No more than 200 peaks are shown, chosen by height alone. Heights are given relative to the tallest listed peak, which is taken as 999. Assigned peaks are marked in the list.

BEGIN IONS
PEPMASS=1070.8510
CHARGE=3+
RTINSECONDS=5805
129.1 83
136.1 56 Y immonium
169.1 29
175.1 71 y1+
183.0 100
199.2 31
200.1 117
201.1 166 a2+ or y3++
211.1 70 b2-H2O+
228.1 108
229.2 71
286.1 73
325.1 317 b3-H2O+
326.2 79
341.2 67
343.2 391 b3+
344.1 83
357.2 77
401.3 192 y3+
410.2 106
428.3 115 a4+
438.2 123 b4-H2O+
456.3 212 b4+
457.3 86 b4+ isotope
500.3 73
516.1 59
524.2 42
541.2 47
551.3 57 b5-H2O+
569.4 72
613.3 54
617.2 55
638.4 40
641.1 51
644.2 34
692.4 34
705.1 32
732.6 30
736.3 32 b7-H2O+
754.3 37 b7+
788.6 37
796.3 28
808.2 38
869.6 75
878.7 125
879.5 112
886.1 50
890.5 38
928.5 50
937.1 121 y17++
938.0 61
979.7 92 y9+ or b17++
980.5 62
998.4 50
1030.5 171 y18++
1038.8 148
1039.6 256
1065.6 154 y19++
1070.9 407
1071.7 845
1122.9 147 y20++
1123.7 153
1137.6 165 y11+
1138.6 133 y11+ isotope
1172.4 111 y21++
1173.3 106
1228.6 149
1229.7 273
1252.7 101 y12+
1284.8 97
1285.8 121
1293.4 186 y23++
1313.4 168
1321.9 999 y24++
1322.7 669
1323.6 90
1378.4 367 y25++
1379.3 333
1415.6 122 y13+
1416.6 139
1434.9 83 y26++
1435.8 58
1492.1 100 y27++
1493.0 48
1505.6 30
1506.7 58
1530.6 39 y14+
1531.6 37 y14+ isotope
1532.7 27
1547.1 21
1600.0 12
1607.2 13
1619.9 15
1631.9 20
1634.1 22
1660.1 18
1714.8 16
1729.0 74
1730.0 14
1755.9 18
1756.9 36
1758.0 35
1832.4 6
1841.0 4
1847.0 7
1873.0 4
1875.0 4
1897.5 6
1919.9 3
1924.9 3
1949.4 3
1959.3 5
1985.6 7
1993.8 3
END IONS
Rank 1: EVNLLGQNVNAWRGEN[Deamidated]YDGTTGSFADLLR (confidence 90%)
Mods: deamidation on N16 | Molecular formula: C139H212N40O48 | Calculated monoisotopic mass: 3209.5378 Da | Matched intensity: 42% | Bond coverage: 17 of 28

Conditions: The protein sample was treated with trypsin for digestion. Acquisition details: instrument Orbitrap Fusion, fragmentation HCD. Fragment tolerance: 0.5 m/z.